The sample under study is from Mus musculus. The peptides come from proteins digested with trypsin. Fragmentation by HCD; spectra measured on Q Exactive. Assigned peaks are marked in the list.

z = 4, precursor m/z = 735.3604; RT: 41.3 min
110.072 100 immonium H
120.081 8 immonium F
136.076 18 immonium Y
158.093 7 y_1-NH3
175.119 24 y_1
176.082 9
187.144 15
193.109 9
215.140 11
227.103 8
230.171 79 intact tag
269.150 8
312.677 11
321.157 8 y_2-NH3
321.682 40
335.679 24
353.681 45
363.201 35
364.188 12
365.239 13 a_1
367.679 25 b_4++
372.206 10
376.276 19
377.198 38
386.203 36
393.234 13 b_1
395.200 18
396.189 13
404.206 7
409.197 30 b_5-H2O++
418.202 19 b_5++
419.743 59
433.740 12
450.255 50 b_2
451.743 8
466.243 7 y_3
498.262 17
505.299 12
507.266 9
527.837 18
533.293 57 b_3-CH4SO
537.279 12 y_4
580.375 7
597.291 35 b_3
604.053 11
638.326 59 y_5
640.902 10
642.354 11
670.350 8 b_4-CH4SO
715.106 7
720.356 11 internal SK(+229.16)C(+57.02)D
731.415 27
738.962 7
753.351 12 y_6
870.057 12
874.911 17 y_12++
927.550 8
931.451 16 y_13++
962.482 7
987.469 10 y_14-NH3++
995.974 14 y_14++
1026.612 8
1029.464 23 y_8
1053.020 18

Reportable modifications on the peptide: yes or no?
Yes, a TMT 6/10/11-plex tag on the N-terminus, oxidation on M3, a TMT 6/10/11-plex tag on K10 and carbamidomethylation on C11.

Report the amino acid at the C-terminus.
That is arginine (R).

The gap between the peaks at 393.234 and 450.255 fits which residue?
That is a gap of 57.021, so it matches glycine (G) (residue mass 57.021).

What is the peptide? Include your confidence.
(+229.16)-YGM(+15.99)HTLEISK(+229.16)C(+57.02)DFEDTAQYR (confident, 99%)

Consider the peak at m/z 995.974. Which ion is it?
m/z 995.974: y_14++, the last 14 residues (EISKCDFEDTAQYR), charge 2+.

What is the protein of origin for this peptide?
Myomesin-1 (Myom1, Q62234), residues 313 to 332.

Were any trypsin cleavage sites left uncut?
The missed-cleavage count is 1, with no cut after K10.